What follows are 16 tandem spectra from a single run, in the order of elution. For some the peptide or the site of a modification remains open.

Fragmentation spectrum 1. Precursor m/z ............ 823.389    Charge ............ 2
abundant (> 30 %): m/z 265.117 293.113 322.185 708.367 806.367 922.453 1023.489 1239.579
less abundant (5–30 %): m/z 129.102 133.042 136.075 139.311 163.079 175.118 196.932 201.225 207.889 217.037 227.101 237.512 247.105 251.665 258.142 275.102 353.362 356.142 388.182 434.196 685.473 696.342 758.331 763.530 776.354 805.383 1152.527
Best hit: EYISETPEEYKEK isolated at M+1 [90%]
Calculated monoisotopic mass: 1643.7566 Da
Peak identities: 129.102 y1-H2O, 136.075 Y immonium, 227.101 internal PE, 258.142 y2-H2O, 265.117 a2, 275.102 b2-H2O, 293.113 b2, 356.142 internal PEE, 388.182 b3-H2O, 922.453 y7, 1023.489 y8, 1152.527 y9, 1239.579 y10

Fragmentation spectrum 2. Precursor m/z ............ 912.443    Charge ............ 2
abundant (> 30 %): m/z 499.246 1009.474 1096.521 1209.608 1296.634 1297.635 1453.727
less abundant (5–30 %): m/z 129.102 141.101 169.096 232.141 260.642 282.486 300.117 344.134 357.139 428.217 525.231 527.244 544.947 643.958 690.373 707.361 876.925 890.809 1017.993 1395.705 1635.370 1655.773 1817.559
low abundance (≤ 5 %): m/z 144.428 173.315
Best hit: APSDGVSISSTNSSSTIGR isolated at M+1 [90%]
Calculated monoisotopic mass: 1821.8704 Da
Peak identities: 141.101 a2, 169.096 b2, 232.141 y2, 300.117 internal PSD, 357.139 internal PSDG, 499.246 a6, 527.244 b6, 707.361 y7, 1009.474 y10, 1096.521 y11, 1209.608 y12, 1296.634 y13, 1297.635 y13 iso1, 1395.705 y14

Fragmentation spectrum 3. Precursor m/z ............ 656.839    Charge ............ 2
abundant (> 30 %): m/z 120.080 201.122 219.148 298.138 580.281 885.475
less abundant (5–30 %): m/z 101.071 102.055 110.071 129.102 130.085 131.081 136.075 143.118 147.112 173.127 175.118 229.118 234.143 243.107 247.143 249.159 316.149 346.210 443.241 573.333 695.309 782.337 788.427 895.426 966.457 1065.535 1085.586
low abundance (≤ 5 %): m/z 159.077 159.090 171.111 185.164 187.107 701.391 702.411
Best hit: FVVALSDGGYQR isolated at M+1 [99%]
Calculated monoisotopic mass: 1310.6619 Da
Peak identities: 101.071 Q immonium, 120.080 F immonium, 136.075 Y immonium, 143.118 internal VA-CO, 171.111 internal VA, 173.127 internal LS-CO, 175.118 y1, 201.122 internal LS, 219.148 a2, 247.143 b2, 298.138 internal LSD-H2O, 316.149 internal LSD, 346.210 b3, 580.281 y5, 695.309 y6, 782.337 y7, 895.426 y8, 966.457 y9, 1065.535 y10

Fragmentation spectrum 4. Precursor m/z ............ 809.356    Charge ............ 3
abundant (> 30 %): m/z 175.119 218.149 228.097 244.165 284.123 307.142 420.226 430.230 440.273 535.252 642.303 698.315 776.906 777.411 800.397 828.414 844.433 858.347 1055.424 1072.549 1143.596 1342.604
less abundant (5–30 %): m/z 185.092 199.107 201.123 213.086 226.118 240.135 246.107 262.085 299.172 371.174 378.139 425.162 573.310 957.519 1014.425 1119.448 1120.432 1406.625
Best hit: KIIEGESSLDAYN(deam)M(ox)C(cam)YDLC(cam)K [85%]; else KIIEGESSLDAYNM(ox)C(cam)YDLC(cam)K isolated at M+1 [5%]
Calculated monoisotopic mass: 2425.0488 Da
Peak identities (best match): 307.142 y2, 420.226 y3, 535.252 y4, 698.315 y5, 844.433 b8, 858.347 y6, 957.519 b9, 1072.549 b10

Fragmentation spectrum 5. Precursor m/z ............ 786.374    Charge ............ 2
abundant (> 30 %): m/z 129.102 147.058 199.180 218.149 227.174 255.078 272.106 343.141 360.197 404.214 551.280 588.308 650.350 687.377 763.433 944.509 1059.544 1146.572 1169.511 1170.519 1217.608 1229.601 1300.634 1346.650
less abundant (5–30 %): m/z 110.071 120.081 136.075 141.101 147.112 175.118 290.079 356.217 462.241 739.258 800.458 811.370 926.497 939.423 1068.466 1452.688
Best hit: C(pam)PASDTYIVFGEAK [75%]
Peak identities: 120.081 F immonium, 129.102 y1-H2O, 136.075 Y immonium, 147.058 a1, 147.112 y1, 218.149 y2, 272.106 b2, 343.141 b3, 404.214 y4, 551.280 y5, 650.350 y6, 763.433 y7, 926.497 y8, 1229.601 y11, 1300.634 y12

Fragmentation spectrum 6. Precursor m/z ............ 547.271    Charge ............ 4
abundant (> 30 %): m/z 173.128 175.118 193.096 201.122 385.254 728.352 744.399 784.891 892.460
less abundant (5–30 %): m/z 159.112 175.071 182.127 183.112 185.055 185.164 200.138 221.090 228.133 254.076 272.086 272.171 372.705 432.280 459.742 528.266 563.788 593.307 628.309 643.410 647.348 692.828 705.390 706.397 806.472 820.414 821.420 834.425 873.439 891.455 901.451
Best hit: DSSVQVLAEEAHPIDRFDR isolated at M+2 [65%]; else DSSVQ(deam)VLAEEAHPIDRFDR isolated at M+1 [30%]
Peak identities (best match): 175.071 a2, 175.118 y1, 185.055 b2-H2O, 272.086 b3-H2O, 459.742 y7²⁺, 528.266 y8²⁺, 563.788 y9²⁺, 593.307 y4, 628.309 y10²⁺, 692.828 y11²⁺, 728.352 y12²⁺, 784.891 y13²⁺, 821.420 y6, 834.425 y14²⁺, 901.451 y7-NH3

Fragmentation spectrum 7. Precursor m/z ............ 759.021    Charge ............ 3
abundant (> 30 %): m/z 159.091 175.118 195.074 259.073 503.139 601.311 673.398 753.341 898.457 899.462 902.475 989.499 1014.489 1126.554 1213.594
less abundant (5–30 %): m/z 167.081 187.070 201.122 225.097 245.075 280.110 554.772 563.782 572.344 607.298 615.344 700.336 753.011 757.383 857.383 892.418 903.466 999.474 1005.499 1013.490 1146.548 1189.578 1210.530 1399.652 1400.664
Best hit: QM(ox)EDIEIWSHSNDTIGQVR isolated at M+1 [90%]
Calculated monoisotopic mass: 2273.0383 Da
Peak identities: 159.091 W immonium, 175.118 y1, 225.097 internal SH, 245.075 internal ED, 259.073 b2-NH3, 503.139 b4-NH3, 554.772 y10-H2O²⁺, 563.782 y10²⁺, 572.344 y5, 607.298 y11²⁺, 673.398 y6, 700.336 y12²⁺, 753.011 p-NH3³⁺, 753.341 p-NH3³⁺ iso1, 902.475 y8, 989.499 y9, 1126.554 y10, 1213.594 y11, 1399.652 y12, 1400.664 y12 iso1

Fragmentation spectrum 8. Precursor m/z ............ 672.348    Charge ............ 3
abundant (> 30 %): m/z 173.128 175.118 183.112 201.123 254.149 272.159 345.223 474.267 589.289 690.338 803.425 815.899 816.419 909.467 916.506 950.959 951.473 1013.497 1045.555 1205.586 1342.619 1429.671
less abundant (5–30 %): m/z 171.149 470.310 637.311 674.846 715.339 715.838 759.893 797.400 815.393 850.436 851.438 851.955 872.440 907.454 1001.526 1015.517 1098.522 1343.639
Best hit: LSALSLSHC(cam)ELLTDEGIR isolated at M+1 [99%]
Calculated monoisotopic mass: 2013.0201 Da
Peak identities: 173.128 a2, 175.118 y1, 183.112 b2-H2O, 201.123 b2, 254.149 b3-H2O, 272.159 b3, 345.223 y3, 474.267 y4, 589.289 y5, 690.338 y6, 715.339 y12²⁺, 715.838 y12²⁺ iso1, 803.425 y7, 815.393 y14²⁺, 815.899 y14²⁺ iso1, 907.454 y16²⁺, 916.506 y8, 950.959 y17²⁺, 951.473 b9-H2O, 1045.555 y9, 1098.522 b10, 1205.586 y10, 1342.619 y11, 1429.671 y12

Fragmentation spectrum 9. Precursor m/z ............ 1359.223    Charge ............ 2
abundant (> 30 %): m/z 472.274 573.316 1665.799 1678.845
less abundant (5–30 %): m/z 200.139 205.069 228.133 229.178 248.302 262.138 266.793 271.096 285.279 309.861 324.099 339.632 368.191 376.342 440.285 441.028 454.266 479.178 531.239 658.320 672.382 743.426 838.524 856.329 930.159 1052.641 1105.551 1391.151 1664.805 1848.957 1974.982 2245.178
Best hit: NISALELQAVHTEEEPLVAVTPIDK isolated at M+1 [85%]
Calculated monoisotopic mass: 2715.4331 Da
Peak identities: 200.139 a2, 228.133 b2, 262.138 y2, 368.191 b4-H2O, 454.266 y4-H2O, 472.274 y4, 573.316 y5, 672.382 y6, 743.426 y7, 1052.641 y10, 1664.805 b15, 1665.799 b15 iso1, 2245.178 b21

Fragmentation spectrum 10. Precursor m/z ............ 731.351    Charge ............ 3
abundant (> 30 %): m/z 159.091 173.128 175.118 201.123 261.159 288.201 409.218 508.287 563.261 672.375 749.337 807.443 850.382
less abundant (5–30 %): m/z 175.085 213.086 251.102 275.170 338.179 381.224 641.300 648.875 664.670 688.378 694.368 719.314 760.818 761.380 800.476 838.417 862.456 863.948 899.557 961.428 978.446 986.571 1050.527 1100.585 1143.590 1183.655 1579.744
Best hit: SLAHVWLQDYQTWC(cam)DLR isolated at M+1 [99%]
Calculated monoisotopic mass: 2190.0317 Da
Peak identities: 159.091 W immonium, 173.128 a2, 175.118 y1, 201.123 b2, 288.201 y2, 381.224 a4, 409.218 b4, 508.287 b5, 563.261 y4, 694.368 b6, 749.337 y5, 807.443 b7, 850.382 y6, 961.428 y7-NH3, 978.446 y7, 1050.527 b9

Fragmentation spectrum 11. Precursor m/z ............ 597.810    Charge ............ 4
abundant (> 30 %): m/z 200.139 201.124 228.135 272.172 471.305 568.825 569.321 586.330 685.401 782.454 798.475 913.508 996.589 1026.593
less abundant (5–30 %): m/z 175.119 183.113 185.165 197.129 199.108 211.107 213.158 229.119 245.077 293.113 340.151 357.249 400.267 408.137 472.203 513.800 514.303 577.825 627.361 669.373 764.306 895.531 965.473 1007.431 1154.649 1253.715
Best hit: NIDEYEEQLVQLDLVDAKPR isolated at M+1 [99%]
Calculated monoisotopic mass: 2386.2016 Da
Peak identities: 175.119 y1, 185.165 internal LV-CO, 200.139 a2, 201.124 internal ID-CO, 211.107 b2-NH3, 213.158 internal LV, 228.135 b2, 229.119 internal ID, 245.077 internal DE, 272.172 y2, 293.113 internal EY, 400.267 y3, 408.137 internal DEY, 471.305 y4, 472.203 b4, 513.800 y9²⁺, 514.303 y9²⁺ iso1, 568.825 y10-H2O²⁺, 569.321 y10-NH3²⁺, 577.825 y10²⁺, 586.330 y5, 627.361 y11²⁺, 685.401 y6, 764.306 b6, 798.475 y7, 913.508 y8, 1026.593 y9, 1154.649 y10, 1253.715 y11

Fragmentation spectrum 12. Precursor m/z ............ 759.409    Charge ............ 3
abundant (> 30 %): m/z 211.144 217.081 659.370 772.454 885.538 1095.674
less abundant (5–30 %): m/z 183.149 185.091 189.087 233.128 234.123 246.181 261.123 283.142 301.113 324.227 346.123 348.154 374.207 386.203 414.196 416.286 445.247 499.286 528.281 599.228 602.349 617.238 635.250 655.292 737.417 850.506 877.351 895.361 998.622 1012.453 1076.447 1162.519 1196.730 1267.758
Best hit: SEETTSPYLATPLLLGGEGIVK isolated at M+1 [99%]
Calculated monoisotopic mass: 2274.1995 Da
Peak identities: 183.149 internal PL-CO, 185.091 internal SP, 189.087 a2, 211.144 internal PL, 217.081 b2, 233.128 internal PY-CO, 246.181 y2, 261.123 internal PY, 301.113 internal GGEG, 324.227 internal PLL, 346.123 b3, 348.154 internal SPY, 374.207 internal PYL, 416.286 y4, 445.247 internal PYLA, 602.349 y6, 617.238 b6-H2O, 635.250 b6, 659.370 y7, 772.454 y8, 877.351 b8-H2O, 885.538 y9, 895.361 b8, 998.622 y10, 1095.674 y11, 1162.519 b11-H2O, 1196.730 y12, 1267.758 y13

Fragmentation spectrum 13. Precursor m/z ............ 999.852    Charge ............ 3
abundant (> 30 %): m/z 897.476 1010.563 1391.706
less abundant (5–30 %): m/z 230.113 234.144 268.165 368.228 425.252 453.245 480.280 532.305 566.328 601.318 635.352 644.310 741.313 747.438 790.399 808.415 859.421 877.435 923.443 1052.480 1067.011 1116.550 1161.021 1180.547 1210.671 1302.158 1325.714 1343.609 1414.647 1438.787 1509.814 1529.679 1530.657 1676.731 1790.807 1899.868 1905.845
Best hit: AGGPLGLSIVGGSDLSSHPFGVDEPGIFVSK isolated at M+1 [60%]
Peak identities: 234.144 y2, 268.165 internal GPL, 425.252 a6, 453.245 b6, 480.280 y4, 566.328 b7, 635.352 b8-H2O, 747.438 y7, 808.415 y15²⁺, 1116.550 b24-H2O²⁺, 1391.706 y13

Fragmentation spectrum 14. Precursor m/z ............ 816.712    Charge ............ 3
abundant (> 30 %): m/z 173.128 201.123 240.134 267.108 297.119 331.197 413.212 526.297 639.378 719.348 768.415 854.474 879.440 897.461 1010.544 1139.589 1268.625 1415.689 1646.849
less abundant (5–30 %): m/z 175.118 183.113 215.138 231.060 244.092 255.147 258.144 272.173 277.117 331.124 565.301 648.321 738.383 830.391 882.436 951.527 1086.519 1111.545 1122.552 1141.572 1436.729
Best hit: LSGADLDDDEFEEIEELIHEK isolated at M+2 [99%]
Calculated monoisotopic mass: 2445.1071 Da
Peak identities: 173.128 a2, 183.113 b2-H2O, 201.123 b2, 231.060 internal DD, 240.134 b3-H2O, 244.092 internal GAD, 258.144 b3, 267.108 internal HE, 277.117 internal EF, 331.124 internal SGAD, 413.212 y3, 526.297 y4, 639.378 y5, 768.415 y6, 830.391 y13²⁺, 879.440 y7-H2O, 897.461 y7, 1010.544 y8, 1122.552 y9-NH3, 1139.589 y9, 1268.625 y10, 1415.689 y11

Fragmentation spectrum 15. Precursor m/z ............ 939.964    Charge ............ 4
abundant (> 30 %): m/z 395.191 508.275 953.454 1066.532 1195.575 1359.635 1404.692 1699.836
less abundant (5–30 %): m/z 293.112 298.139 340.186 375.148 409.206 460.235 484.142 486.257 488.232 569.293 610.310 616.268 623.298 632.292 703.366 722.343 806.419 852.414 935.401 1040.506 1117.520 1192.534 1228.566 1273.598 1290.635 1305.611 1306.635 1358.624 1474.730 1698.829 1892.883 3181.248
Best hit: TASDIVAWVNDRYTAN(deam)LPAPEIYEITTQDVFDK [40%]; else TASDIVAWVN(deam)DRYTANLPAPEIYEITTQDVFDK [30%]; else TASDIVAWVNDRYTANLPAPEIYEITTQDVFDK isolated at M+1 [20%]
Peak identities (best match): 293.112 internal YE, 298.139 internal APE, 340.186 internal PEI, 375.148 b4, 395.191 internal PAPE, 409.206 y3, 460.235 a5, 488.232 b5, 508.275 y4, 569.293 b6-H2O, 623.298 y5, 632.292 internal PEIYE, 852.414 y7, 953.454 y8, 1040.506 b10-NH3, 1066.532 y9, 1195.575 y10, 1358.624 y11, 1359.635 y11 iso1

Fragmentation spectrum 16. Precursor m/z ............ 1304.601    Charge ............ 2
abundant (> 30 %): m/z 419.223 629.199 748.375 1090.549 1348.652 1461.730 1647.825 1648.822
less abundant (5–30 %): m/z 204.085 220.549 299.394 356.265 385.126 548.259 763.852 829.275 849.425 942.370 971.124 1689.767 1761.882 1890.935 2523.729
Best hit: ETGDEDAELWIEEIQTSIESANK isolated at M+1 [90%]
Calculated monoisotopic mass: 2606.1872 Da
Peak identities: 385.126 b4-H2O, 419.223 y4, 548.259 y5, 629.199 b6-H2O, 748.375 y7, 829.275 b8-H2O, 849.425 y8, 942.370 b9-H2O, 1090.549 y10, 1348.652 y12, 1461.730 y13, 1647.825 y14, 1648.822 y14 iso1

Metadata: Organism(s): Mytilus edulis. Sample details: material: digestive gland mitochondria; extract: phosphoprotein enrichment; treatment: normoxic control. Cleaved with trypsin. Acquisition instrument: Q Exactive.